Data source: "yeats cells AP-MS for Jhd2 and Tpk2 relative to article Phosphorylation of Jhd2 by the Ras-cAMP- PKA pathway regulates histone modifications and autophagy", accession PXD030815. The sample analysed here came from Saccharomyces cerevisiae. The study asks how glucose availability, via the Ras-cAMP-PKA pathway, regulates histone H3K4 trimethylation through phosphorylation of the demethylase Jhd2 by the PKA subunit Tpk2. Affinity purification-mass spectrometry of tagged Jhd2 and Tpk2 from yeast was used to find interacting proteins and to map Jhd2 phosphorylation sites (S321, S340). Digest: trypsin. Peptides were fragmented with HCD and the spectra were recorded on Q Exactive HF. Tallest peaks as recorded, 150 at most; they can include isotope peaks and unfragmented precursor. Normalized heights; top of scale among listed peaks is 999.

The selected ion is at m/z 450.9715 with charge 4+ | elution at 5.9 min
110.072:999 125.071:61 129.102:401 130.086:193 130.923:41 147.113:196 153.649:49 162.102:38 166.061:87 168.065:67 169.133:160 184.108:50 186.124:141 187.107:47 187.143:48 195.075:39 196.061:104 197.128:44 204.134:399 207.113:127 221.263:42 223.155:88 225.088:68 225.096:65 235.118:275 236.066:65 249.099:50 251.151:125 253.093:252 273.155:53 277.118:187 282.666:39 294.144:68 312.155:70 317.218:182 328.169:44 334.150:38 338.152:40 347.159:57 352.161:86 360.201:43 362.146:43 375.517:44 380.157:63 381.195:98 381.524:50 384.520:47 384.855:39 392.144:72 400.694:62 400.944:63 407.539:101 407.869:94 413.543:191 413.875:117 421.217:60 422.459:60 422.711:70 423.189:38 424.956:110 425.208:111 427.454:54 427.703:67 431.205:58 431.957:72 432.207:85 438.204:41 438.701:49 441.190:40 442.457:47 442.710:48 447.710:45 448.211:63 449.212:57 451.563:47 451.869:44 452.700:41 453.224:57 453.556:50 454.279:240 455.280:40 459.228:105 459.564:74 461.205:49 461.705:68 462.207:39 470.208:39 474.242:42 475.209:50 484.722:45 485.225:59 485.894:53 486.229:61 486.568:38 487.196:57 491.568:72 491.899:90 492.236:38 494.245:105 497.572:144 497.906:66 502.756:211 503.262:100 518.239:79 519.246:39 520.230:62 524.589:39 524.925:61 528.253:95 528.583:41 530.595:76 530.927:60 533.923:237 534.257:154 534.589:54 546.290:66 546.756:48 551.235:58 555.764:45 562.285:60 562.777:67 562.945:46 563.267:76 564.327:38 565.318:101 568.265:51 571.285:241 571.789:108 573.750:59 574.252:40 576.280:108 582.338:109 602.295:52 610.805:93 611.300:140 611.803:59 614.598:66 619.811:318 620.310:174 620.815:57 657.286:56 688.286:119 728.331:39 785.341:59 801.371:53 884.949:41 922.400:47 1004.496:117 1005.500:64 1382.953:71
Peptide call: NPVDHPHGGGNHQHIGK (secure)
Mods: none
Elemental formula: C76H113N29O23
Monoisotopic mass: 1799.8564 Da
Error: +0.3 ppm
Matched intensity: 55%
Backbone bonds with an ion: 15 of 16
Species: Saccharomyces cerevisiae
Specificity: one end was not made by the enzyme
Stretches of unproven order: none
Annotation:
110.072 → immonium H
129.102 → y1-H2O
204.134 → y2
619.811 → y12 2+
235.118 → internal HP
253.093 → internal DH
571.285 → y11 2+
454.279 → y4
502.756 → y10 2+
147.113 → y1
130.086 → y1-NH3
413.543 → y12 3+
317.218 → y3
620.310 → y12 2+ isotope
169.133 → internal PV-CO
497.572 → y14 3+
186.124 → y2-H2O
611.300 → y12-NH3 2+
251.151 → internal HI
1004.496 → y10
413.875 → y12 3+ isotope
582.338 → y5
571.789 → y11 2+ isotope
459.228 → y13 3+
494.245 → y10-NH3 2+
565.318 → y5-NH3
503.262 → y10 2+ isotope
381.195 → y11 3+
223.155 → internal HI-CO
352.161 → internal VDH
530.595 → y15 3+
459.564 → y13 3+ isotope
422.711 → y16 4+ isotope
312.155 → internal PVD
294.144 → b3-NH3
427.703 → b8 2+
562.777 → y11-NH3 2+
497.906 → y14 3+ isotope
1005.500 → y10 isotope
520.230 → internal PHGGGN
422.459 → y16 4+
530.927 → y15 3+ isotope
611.803 → y12-NH3 2+ isotope
620.815 → y12 2+ 2nd isotope
449.212 → internal PVDH
184.108 → a2
187.107 → y2-NH3
562.945 → y16 3+
484.722 → b10 2+
197.128 → internal PV
360.201 → y6 2+
474.242 → y9 2+
455.280 → y4 isotope
195.075 → b2-NH3